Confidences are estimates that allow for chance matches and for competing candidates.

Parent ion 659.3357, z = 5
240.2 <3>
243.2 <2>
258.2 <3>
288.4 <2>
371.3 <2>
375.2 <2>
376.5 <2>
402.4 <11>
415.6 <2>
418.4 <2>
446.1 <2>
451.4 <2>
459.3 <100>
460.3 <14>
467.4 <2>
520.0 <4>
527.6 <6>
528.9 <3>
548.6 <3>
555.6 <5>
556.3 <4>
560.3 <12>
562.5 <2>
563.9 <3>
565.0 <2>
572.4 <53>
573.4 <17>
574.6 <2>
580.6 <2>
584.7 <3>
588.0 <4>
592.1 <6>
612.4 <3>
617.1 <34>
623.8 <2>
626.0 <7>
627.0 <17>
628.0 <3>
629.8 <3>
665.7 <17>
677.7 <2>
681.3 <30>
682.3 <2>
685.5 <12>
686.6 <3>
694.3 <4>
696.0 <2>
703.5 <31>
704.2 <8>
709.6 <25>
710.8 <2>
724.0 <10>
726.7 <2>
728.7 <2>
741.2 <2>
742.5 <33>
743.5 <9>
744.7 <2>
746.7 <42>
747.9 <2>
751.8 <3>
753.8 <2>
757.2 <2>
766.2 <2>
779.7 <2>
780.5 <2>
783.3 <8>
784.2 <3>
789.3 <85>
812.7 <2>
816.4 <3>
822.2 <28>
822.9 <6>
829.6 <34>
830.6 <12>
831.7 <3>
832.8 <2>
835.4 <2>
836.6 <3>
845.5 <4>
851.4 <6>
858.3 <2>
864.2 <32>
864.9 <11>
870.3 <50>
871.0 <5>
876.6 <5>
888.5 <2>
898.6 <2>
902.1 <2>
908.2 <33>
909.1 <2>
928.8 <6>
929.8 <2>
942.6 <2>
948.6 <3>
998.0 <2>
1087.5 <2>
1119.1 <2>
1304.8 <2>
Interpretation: [iTRAQ8plex]-RVTNDARENEM[Oxidation]DENLEQVSGIIGNLR 99%
Chemical formula: C127[13C]7H226N43[15N]O50S
Theoretical neutral mass: 3291.6420 Da
Precursor error: +0.0 ppm
Explained intensity: 65%
Backbone bonds with an ion: 12 of 25
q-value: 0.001
Measured neutral mass: 3291.642 Da
Peak labels: 402.4 [y3] | 459.3 [y4] | 460.3 [y4 isotope] | 528.9 [y10 2+] | 572.4 [y5] | 573.4 [y5 isotope] | 665.7 [b14 3+] | 681.3 [b9 2+] | 685.5 [y6] | 686.6 [y6 isotope] | 703.5 [b15 3+] | 742.5 [y7] | 743.5 [y7 isotope] | 746.7 [b16 3+] | 789.3 [b17 3+] | 822.2 [b18 3+] | 829.6 [y8] | 830.6 [y8 isotope] | 870.3 [b20 3+] | 876.6 [b12 2+] | 908.2 [b21 3+] | 928.8 [y9] | 929.8 [y9 isotope] | 998.0 [b14 2+]

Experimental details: The sample analysed here came from Rattus rattus. Proteolysis: trypsin. Acquisition: CID on LTQ Orbitrap Velos. Low-resolution MS/MS; allow 0.5 m/z on fragment masses.